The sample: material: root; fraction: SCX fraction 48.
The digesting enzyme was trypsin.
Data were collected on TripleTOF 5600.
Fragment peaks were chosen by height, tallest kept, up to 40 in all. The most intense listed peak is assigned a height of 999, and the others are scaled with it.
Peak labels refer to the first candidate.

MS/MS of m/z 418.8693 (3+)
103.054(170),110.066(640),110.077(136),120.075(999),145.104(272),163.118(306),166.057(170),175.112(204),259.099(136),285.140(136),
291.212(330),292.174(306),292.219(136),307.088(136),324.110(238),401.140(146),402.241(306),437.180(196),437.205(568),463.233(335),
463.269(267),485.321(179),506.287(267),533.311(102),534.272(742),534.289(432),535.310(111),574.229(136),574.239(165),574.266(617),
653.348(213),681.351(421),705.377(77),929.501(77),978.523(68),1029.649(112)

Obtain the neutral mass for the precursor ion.
The calculation (m/z − 1.00728) × 3 returns 1253.586 Da.

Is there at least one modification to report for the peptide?
Yes, this peptide has an iTRAQ 4-plex tag on the N-terminus and methylthio (MMTS) blocking on C8.

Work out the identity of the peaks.
b1: 292.174
y2-NH3: 307.088
y2: 324.110
y3: 437.205
b4: 534.272
y4: 574.266
a5: 653.348
b5: 681.351

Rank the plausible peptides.
(itraq4)-FGNAFHLC(mmts)R
Est. probability: 99%

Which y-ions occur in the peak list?
y2, y3 and y4.

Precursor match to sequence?
Theoretical m/z 418.8713; mass error -4.7 ppm.

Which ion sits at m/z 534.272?
Identity of m/z 534.272: b4 - the first 4 residues (FGNA), charge 1+.